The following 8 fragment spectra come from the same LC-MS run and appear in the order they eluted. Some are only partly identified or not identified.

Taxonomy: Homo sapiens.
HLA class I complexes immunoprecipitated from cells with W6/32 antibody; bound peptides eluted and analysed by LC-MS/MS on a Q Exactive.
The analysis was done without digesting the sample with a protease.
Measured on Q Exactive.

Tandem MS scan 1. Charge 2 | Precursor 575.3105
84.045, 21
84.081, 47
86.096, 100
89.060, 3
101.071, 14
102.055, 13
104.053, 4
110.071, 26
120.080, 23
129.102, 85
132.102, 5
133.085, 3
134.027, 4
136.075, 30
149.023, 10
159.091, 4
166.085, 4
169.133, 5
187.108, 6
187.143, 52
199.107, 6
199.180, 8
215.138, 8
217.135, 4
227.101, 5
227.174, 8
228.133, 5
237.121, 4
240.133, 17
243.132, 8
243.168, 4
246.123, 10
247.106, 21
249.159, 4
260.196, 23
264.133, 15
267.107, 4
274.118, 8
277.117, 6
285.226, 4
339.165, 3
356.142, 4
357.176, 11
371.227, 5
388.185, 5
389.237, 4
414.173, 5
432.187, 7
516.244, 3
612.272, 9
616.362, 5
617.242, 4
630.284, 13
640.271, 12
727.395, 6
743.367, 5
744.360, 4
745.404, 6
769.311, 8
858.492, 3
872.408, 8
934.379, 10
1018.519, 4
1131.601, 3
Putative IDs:
1. QYLENLEKL [high, 99%]
Formula: C52H84N12O17 | Cleavages seen: 6 of 8 | Order not fixed by the main ion series: Q1-Y2, N5-L6
Fragment matches:
84.045, 21 imm(E-H2O)
84.081, 47 imm(K-NH3)
86.096, 100 imm(L/I)
89.060, 3 unassigned
101.071, 14 a(1)
102.055, 13 imm(E)
104.053, 4 unassigned
110.071, 26 unassigned
120.080, 23 unassigned
129.102, 85 unassigned
132.102, 5 y(1)
133.085, 3 unassigned
134.027, 4 unassigned
136.075, 30 imm(Y)
149.023, 10 unassigned
159.091, 4 unassigned
166.085, 4 unassigned
169.133, 5 unassigned
187.108, 6 unassigned
187.143, 52 unassigned
199.107, 6 unassigned
199.180, 8 unassigned
215.138, 8 unassigned
217.135, 4 unassigned
227.101, 5 unassigned
227.174, 8 unassigned
228.133, 5 unassigned
237.121, 4 unassigned
240.133, 17 unassigned
243.132, 8 unassigned
243.168, 4 y(2)-NH3
246.123, 10 unassigned
247.106, 21 unassigned
249.159, 4 unassigned
260.196, 23 y(2)
264.133, 15 a(2)
267.107, 4 unassigned
274.118, 8 b(2)-H2O
277.117, 6 unassigned
285.226, 4 unassigned
339.165, 3 int(LEN-H2O)
356.142, 4 unassigned
357.176, 11 int(LEN)
371.227, 5 y(3)-H2O
388.185, 5 b(3)-NH3
389.237, 4 y(3)
414.173, 5 unassigned
432.187, 7 unassigned
516.244, 3 b(4)-H2O
612.272, 9 unassigned
616.362, 5 y(5)
617.242, 4 unassigned
630.284, 13 b(5)-H2O
640.271, 12 unassigned
727.395, 6 y(6)-H2O
743.367, 5 b(6)-H2O
744.360, 4 b(6)-NH3
745.404, 6 y(6)
769.311, 8 unassigned
858.492, 3 y(7)
872.408, 8 b(7)-H2O
934.379, 10 unassigned
1018.519, 4 b(8)
1131.601, 3 unassigned

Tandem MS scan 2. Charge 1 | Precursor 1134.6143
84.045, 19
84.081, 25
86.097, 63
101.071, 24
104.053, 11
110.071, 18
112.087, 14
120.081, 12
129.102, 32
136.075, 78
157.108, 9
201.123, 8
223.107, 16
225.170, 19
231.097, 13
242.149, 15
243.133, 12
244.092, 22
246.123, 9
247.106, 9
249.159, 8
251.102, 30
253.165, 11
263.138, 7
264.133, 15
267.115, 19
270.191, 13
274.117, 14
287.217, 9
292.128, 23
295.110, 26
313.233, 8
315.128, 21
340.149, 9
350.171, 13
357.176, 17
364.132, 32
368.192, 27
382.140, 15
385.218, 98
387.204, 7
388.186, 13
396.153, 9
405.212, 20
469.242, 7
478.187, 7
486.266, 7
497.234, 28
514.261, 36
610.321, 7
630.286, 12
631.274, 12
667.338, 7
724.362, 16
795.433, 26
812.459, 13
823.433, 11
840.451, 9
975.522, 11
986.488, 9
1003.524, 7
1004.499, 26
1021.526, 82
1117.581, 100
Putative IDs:
1. RLDELGGVYL [high, 99%]
Formula: C51H83N13O16 | Cleavages seen: 5 of 9 | Order not fixed by the main ion series: R1-L2, L5-V8
Fragment matches:
84.045, 19 imm(E-H2O)
84.081, 25 unassigned
86.097, 63 imm(L/I)
101.071, 24 unassigned
104.053, 11 unassigned
110.071, 18 unassigned
112.087, 14 imm(R-NH3)
120.081, 12 unassigned
129.102, 32 unassigned
136.075, 78 imm(Y)
157.108, 9 unassigned
201.123, 8 unassigned
223.107, 16 unassigned
225.170, 19 unassigned
231.097, 13 unassigned
242.149, 15 unassigned
243.133, 12 unassigned
244.092, 22 unassigned
246.123, 9 unassigned
247.106, 9 unassigned
249.159, 8 unassigned
251.102, 30 unassigned
253.165, 11 unassigned
263.138, 7 unassigned
264.133, 15 unassigned
267.115, 19 unassigned
270.191, 13 b(2)
274.117, 14 unassigned
287.217, 9 unassigned
292.128, 23 unassigned
295.110, 26 unassigned
313.233, 8 unassigned
315.128, 21 unassigned
340.149, 9 unassigned
350.171, 13 unassigned
357.176, 17 int(ELGG)
364.132, 32 unassigned
368.192, 27 unassigned
382.140, 15 unassigned
385.218, 98 b(3)
387.204, 7 unassigned
388.186, 13 unassigned
396.153, 9 unassigned
405.212, 20 unassigned
469.242, 7 unassigned
478.187, 7 unassigned
486.266, 7 a(4)
497.234, 28 unassigned
514.261, 36 b(4)
610.321, 7 b(5)-NH3
630.286, 12 unassigned
631.274, 12 unassigned
667.338, 7 b(6)-NH3
724.362, 16 b(7)-NH3
795.433, 26 unassigned
812.459, 13 a(8)
823.433, 11 b(8)-NH3
840.451, 9 b(8)
975.522, 11 a(9)
986.488, 9 b(9)-NH3
1003.524, 7 b(9)
1004.499, 26 unassigned
1021.526, 82 unassigned
1117.581, 100 p-NH3

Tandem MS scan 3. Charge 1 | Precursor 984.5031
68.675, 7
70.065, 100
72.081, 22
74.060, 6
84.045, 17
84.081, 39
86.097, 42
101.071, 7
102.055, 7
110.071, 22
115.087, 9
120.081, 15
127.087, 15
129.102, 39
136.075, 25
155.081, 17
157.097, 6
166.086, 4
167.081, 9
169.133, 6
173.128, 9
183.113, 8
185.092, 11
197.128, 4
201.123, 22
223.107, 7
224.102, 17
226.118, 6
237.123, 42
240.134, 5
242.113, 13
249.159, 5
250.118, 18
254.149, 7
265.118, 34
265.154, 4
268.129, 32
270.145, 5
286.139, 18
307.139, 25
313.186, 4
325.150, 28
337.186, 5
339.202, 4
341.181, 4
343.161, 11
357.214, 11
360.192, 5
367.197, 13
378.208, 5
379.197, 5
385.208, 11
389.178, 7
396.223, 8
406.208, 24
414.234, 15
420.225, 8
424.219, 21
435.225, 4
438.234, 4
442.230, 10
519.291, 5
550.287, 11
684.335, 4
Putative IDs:
1. TYIGPSTVF [high, 99%]
Formula: C47H69N9O14 | Cleavages seen: 5 of 8 | Order not fixed by the main ion series: T1-Y2, P5-T7
Fragment matches:
68.675, 7 unassigned
70.065, 100 imm(P)
72.081, 22 imm(V)
74.060, 6 a(1)
84.045, 17 unassigned
84.081, 39 unassigned
86.097, 42 imm(L/I)
101.071, 7 unassigned
102.055, 7 unassigned
110.071, 22 unassigned
115.087, 9 unassigned
120.081, 15 imm(F)
127.087, 15 unassigned
129.102, 39 unassigned
136.075, 25 imm(Y)
155.081, 17 unassigned
157.097, 6 unassigned
166.086, 4 y(1)
167.081, 9 unassigned
169.133, 6 unassigned
173.128, 9 unassigned
183.113, 8 unassigned
185.092, 11 unassigned
197.128, 4 unassigned
201.123, 22 unassigned
223.107, 7 unassigned
224.102, 17 int(GPS-H2O)
226.118, 6 unassigned
237.123, 42 a(2)
240.134, 5 unassigned
242.113, 13 int(GPS)
249.159, 5 unassigned
250.118, 18 unassigned
254.149, 7 unassigned
265.118, 34 b(2)
265.154, 4 y(2)
268.129, 32 int(PST-H2O)
270.145, 5 unassigned
286.139, 18 int(PST)
307.139, 25 unassigned
313.186, 4 unassigned
325.150, 28 unassigned
337.186, 5 unassigned
339.202, 4 unassigned
341.181, 4 unassigned
343.161, 11 int(GPST)
357.214, 11 unassigned
360.192, 5 unassigned
367.197, 13 unassigned
378.208, 5 b(3)
379.197, 5 unassigned
385.208, 11 int(PSTV)
389.178, 7 unassigned
396.223, 8 unassigned
406.208, 24 unassigned
414.234, 15 unassigned
420.225, 8 unassigned
424.219, 21 unassigned
435.225, 4 b(4)
438.234, 4 unassigned
442.230, 10 unassigned
519.291, 5 unassigned
550.287, 11 y(5)
684.335, 4 unassigned

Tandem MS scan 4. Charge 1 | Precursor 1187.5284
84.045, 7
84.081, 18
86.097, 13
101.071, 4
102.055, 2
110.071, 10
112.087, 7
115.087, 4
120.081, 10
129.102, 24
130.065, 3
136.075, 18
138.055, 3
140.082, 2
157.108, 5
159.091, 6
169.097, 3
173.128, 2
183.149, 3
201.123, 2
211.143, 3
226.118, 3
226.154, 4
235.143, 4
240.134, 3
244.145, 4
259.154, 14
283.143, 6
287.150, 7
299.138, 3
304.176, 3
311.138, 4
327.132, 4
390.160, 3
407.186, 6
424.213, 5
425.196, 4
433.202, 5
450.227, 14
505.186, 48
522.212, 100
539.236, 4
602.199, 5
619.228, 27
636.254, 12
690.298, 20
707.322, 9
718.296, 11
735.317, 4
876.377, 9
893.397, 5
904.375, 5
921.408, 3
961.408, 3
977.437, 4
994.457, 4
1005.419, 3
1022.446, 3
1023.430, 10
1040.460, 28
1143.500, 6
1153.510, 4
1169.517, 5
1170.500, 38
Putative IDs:
1. RFCDNVWTF [high, 99%]
Formula: C55H74N14O14S | Cleavages seen: 7 of 8 | Order not fixed by the main ion series: R1-F2
Fragment matches:
84.045, 7 unassigned
84.081, 18 unassigned
86.097, 13 unassigned
101.071, 4 unassigned
102.055, 2 unassigned
110.071, 10 unassigned
112.087, 7 imm(R-NH3)
115.087, 4 unassigned
120.081, 10 imm(F)
129.102, 24 unassigned
130.065, 3 unassigned
136.075, 18 unassigned
138.055, 3 unassigned
140.082, 2 unassigned
157.108, 5 unassigned
159.091, 6 imm(W)
169.097, 3 unassigned
173.128, 2 unassigned
183.149, 3 unassigned
201.123, 2 unassigned
211.143, 3 unassigned
226.118, 3 unassigned
226.154, 4 unassigned
235.143, 4 unassigned
240.134, 3 unassigned
244.145, 4 unassigned
259.154, 14 unassigned
283.143, 6 unassigned
287.150, 7 unassigned
299.138, 3 unassigned
304.176, 3 b(2)
311.138, 4 unassigned
327.132, 4 unassigned
390.160, 3 unassigned
407.186, 6 b(3)
424.213, 5 unassigned
425.196, 4 unassigned
433.202, 5 unassigned
450.227, 14 unassigned
505.186, 48 b(4)-NH3
522.212, 100 b(4)
539.236, 4 unassigned
602.199, 5 unassigned
619.228, 27 b(5)-NH3
636.254, 12 b(5)
690.298, 20 unassigned
707.322, 9 unassigned
718.296, 11 b(6)-NH3
735.317, 4 b(6)
876.377, 9 unassigned
893.397, 5 unassigned
904.375, 5 b(7)-NH3
921.408, 3 b(7)
961.408, 3 unassigned
977.437, 4 unassigned
994.457, 4 a(8)
1005.419, 3 b(8)-NH3
1022.446, 3 b(8)
1023.430, 10 unassigned
1040.460, 28 unassigned
1143.500, 6 unassigned
1153.510, 4 unassigned
1169.517, 5 p-H2O
1170.500, 38 p-NH3

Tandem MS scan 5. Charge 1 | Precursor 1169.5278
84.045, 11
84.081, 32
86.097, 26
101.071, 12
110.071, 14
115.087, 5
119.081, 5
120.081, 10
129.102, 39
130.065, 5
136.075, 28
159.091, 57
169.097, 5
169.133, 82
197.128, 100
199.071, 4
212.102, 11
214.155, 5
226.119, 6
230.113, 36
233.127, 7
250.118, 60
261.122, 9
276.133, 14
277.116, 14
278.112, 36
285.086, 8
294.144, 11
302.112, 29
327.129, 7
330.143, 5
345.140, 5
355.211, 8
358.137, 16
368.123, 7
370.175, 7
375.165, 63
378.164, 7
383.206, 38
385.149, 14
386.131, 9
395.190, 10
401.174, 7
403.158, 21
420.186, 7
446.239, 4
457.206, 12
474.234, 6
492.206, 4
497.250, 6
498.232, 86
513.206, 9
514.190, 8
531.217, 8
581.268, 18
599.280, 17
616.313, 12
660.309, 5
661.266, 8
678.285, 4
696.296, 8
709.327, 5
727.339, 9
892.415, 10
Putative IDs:
1. NYPVWDTQF [high, 99%]
Formula: C56H72N12O16 | Cleavages seen: 6 of 8 | Order not fixed by the main ion series: N1-Y2, Q8-F9
Fragment matches:
84.045, 11 imm(Q-NH3)
84.081, 32 unassigned
86.097, 26 unassigned
101.071, 12 imm(Q)
110.071, 14 unassigned
115.087, 5 unassigned
119.081, 5 unassigned
120.081, 10 imm(F)
129.102, 39 unassigned
130.065, 5 unassigned
136.075, 28 imm(Y)
159.091, 57 imm(W)
169.097, 5 unassigned
169.133, 82 unassigned
197.128, 100 unassigned
199.071, 4 unassigned
212.102, 11 unassigned
214.155, 5 unassigned
226.119, 6 unassigned
230.113, 36 unassigned
233.127, 7 unassigned
250.118, 60 a(2)
261.122, 9 unassigned
276.133, 14 y(2)-H2O
277.116, 14 unassigned
278.112, 36 b(2)
285.086, 8 unassigned
294.144, 11 y(2)
302.112, 29 unassigned
327.129, 7 int(DTQ-H2O)
330.143, 5 unassigned
345.140, 5 int(DTQ)
355.211, 8 unassigned
358.137, 16 unassigned
368.123, 7 unassigned
370.175, 7 unassigned
375.165, 63 b(3)
378.164, 7 unassigned
383.206, 38 int(PVW)
385.149, 14 int(WDT-H2O)
386.131, 9 unassigned
395.190, 10 y(3)
401.174, 7 unassigned
403.158, 21 int(WDT)
420.186, 7 unassigned
446.239, 4 a(4)
457.206, 12 b(4)-NH3
474.234, 6 b(4)
492.206, 4 y(4)-H2O
497.250, 6 unassigned
498.232, 86 int(PVWD)
513.206, 9 unassigned
514.190, 8 unassigned
531.217, 8 int(WDTQ)
581.268, 18 unassigned
599.280, 17 int(PVWDT)
616.313, 12 unassigned
660.309, 5 b(5)
661.266, 8 unassigned
678.285, 4 y(5)-H2O
696.296, 8 y(5)
709.327, 5 unassigned
727.339, 9 int(PVWDTQ)
892.415, 10 y(7)

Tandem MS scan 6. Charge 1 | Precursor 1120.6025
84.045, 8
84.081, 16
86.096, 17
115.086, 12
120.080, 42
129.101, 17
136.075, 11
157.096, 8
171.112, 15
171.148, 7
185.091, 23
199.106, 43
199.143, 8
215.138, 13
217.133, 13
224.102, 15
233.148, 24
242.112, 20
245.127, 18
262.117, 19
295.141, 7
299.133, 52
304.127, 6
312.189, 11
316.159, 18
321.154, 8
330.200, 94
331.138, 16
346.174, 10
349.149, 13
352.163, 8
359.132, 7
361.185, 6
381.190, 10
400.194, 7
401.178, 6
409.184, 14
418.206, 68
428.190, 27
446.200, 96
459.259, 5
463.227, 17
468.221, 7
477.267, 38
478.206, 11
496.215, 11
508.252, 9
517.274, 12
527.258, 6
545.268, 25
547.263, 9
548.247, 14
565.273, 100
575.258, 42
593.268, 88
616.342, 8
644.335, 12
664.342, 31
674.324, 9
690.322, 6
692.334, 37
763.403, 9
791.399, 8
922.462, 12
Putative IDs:
1. VVPSGGFFPTI [fairly high, 90%]
Formula: C55H81N11O14 | Cleavages seen: 4 of 10 | Order not fixed by the main ion series: P3-F7, T10-I11
Fragment matches:
84.045, 8 unassigned
84.081, 16 unassigned
86.096, 17 imm(L/I)
115.086, 12 unassigned
120.080, 42 imm(F)
129.101, 17 unassigned
136.075, 11 unassigned
157.096, 8 unassigned
171.112, 15 unassigned
171.148, 7 a(2)
185.091, 23 unassigned
199.106, 43 unassigned
199.143, 8 b(2)
215.138, 13 y(2)-H2O
217.133, 13 unassigned
224.102, 15 unassigned
233.148, 24 y(2)
242.112, 20 unassigned
245.127, 18 unassigned
262.117, 19 unassigned
295.141, 7 unassigned
299.133, 52 unassigned
304.127, 6 unassigned
312.189, 11 y(3)-H2O
316.159, 18 unassigned
321.154, 8 unassigned
330.200, 94 y(3)
331.138, 16 unassigned
346.174, 10 unassigned
349.149, 13 unassigned
352.163, 8 unassigned
359.132, 7 unassigned
361.185, 6 unassigned
381.190, 10 unassigned
400.194, 7 unassigned
401.178, 6 unassigned
409.184, 14 unassigned
418.206, 68 unassigned
428.190, 27 unassigned
446.200, 96 unassigned
459.259, 5 y(4)-H2O
463.227, 17 unassigned
468.221, 7 unassigned
477.267, 38 y(4)
478.206, 11 unassigned
496.215, 11 unassigned
508.252, 9 unassigned
517.274, 12 unassigned
527.258, 6 unassigned
545.268, 25 unassigned
547.263, 9 unassigned
548.247, 14 unassigned
565.273, 100 unassigned
575.258, 42 unassigned
593.268, 88 unassigned
616.342, 8 a(7)
644.335, 12 b(7)
664.342, 31 unassigned
674.324, 9 unassigned
690.322, 6 unassigned
692.334, 37 unassigned
763.403, 9 a(8)
791.399, 8 b(8)
922.462, 12 y(9)

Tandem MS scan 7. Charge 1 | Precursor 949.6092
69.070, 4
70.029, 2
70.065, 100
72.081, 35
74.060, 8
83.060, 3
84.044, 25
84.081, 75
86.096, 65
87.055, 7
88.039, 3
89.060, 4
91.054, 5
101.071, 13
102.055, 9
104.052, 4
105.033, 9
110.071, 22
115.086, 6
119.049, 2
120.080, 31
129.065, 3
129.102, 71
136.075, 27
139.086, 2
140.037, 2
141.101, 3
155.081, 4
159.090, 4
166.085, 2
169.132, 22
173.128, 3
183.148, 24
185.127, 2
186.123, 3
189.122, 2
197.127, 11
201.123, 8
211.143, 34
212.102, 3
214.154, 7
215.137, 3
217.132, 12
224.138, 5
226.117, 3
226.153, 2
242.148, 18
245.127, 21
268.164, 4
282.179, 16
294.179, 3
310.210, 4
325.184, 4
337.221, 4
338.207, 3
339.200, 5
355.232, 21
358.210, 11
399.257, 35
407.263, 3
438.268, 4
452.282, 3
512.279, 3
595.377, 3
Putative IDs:
1. PIVQLLPLG [medium, 70%]
2. QLLPVPIAV [very low, 5%]
Fragment matches under the best match:
69.070, 4 unassigned
70.029, 2 unassigned
70.065, 100 imm(P)
72.081, 35 imm(V)
74.060, 8 unassigned
83.060, 3 unassigned
84.044, 25 imm(Q-NH3)
84.081, 75 unassigned
86.096, 65 imm(L/I)
87.055, 7 unassigned
88.039, 3 unassigned
89.060, 4 unassigned
91.054, 5 unassigned
101.071, 13 imm(Q)
102.055, 9 unassigned
104.052, 4 unassigned
105.033, 9 unassigned
110.071, 22 unassigned
115.086, 6 unassigned
119.049, 2 unassigned
120.080, 31 unassigned
129.065, 3 unassigned
129.102, 71 unassigned
136.075, 27 unassigned
139.086, 2 unassigned
140.037, 2 unassigned
141.101, 3 unassigned
155.081, 4 unassigned
159.090, 4 unassigned
166.085, 2 unassigned
169.132, 22 unassigned
173.128, 3 unassigned
183.148, 24 a(2)
185.127, 2 unassigned
186.123, 3 unassigned
189.122, 2 y(2)
197.127, 11 unassigned
201.123, 8 unassigned
211.143, 34 b(2)
212.102, 3 unassigned
214.154, 7 unassigned
215.137, 3 unassigned
217.132, 12 unassigned
224.138, 5 unassigned
226.117, 3 unassigned
226.153, 2 unassigned
242.148, 18 unassigned
245.127, 21 unassigned
268.164, 4 y(3)-H2O
282.179, 16 unassigned
294.179, 3 unassigned
310.210, 4 b(3)
325.184, 4 unassigned
337.221, 4 unassigned
338.207, 3 unassigned
339.200, 5 unassigned
355.232, 21 int(QLL)
358.210, 11 unassigned
399.257, 35 y(4)
407.263, 3 unassigned
438.268, 4 b(4)
452.282, 3 int(QLLP)
512.279, 3 unassigned
595.377, 3 unassigned

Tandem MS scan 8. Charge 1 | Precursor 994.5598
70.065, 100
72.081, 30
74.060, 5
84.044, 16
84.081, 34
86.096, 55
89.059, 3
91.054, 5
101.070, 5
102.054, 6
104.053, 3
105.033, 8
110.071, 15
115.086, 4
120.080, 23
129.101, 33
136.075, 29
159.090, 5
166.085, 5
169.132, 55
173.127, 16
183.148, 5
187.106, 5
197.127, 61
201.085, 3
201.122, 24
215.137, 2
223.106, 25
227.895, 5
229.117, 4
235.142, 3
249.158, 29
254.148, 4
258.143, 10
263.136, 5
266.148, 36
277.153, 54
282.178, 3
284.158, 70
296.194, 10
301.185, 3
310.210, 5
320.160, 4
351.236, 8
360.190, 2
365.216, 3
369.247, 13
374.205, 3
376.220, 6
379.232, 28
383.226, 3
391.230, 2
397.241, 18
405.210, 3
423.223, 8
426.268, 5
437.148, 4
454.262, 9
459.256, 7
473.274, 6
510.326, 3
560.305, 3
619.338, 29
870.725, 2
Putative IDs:
1. IYVPVSLGF [high, 99%]
Formula: C50H75N9O12 | Cleavages seen: 6 of 8 | Order not fixed by the main ion series: I1-Y2, S6-L7
Fragment matches:
70.065, 100 imm(P)
72.081, 30 imm(V)
74.060, 5 unassigned
84.044, 16 unassigned
84.081, 34 unassigned
86.096, 55 imm(L/I)
89.059, 3 unassigned
91.054, 5 unassigned
101.070, 5 unassigned
102.054, 6 unassigned
104.053, 3 unassigned
105.033, 8 unassigned
110.071, 15 unassigned
115.086, 4 unassigned
120.080, 23 imm(F)
129.101, 33 unassigned
136.075, 29 imm(Y)
159.090, 5 unassigned
166.085, 5 y(1)
169.132, 55 int(VP-CO)
173.127, 16 int(SL-CO)
183.148, 5 unassigned
187.106, 5 int(VS)
197.127, 61 int(VP)
201.085, 3 unassigned
201.122, 24 int(SL)
215.137, 2 unassigned
223.106, 25 y(2)
227.895, 5 unassigned
229.117, 4 unassigned
235.142, 3 int(YV-CO)
249.158, 29 a(2)
254.148, 4 unassigned
258.143, 10 int(SLG)
263.136, 5 int(YV)
266.148, 36 int(PVS-H2O)
277.153, 54 b(2)
282.178, 3 unassigned
284.158, 70 int(PVS)
296.194, 10 int(VPV)
301.185, 3 unassigned
310.210, 5 unassigned
320.160, 4 unassigned
351.236, 8 unassigned
360.190, 2 int(YVP)
365.216, 3 unassigned
369.247, 13 unassigned
374.205, 3 unassigned
376.220, 6 b(3)
379.232, 28 unassigned
383.226, 3 int(VPVS)
391.230, 2 unassigned
397.241, 18 int(PVSL)
405.210, 3 y(4)-H2O
423.223, 8 y(4)
426.268, 5 unassigned
437.148, 4 unassigned
454.262, 9 int(PVSLG)
459.256, 7 int(YVPV)
473.274, 6 b(4)
510.326, 3 unassigned
560.305, 3 unassigned
619.338, 29 y(6)
870.725, 2 unassigned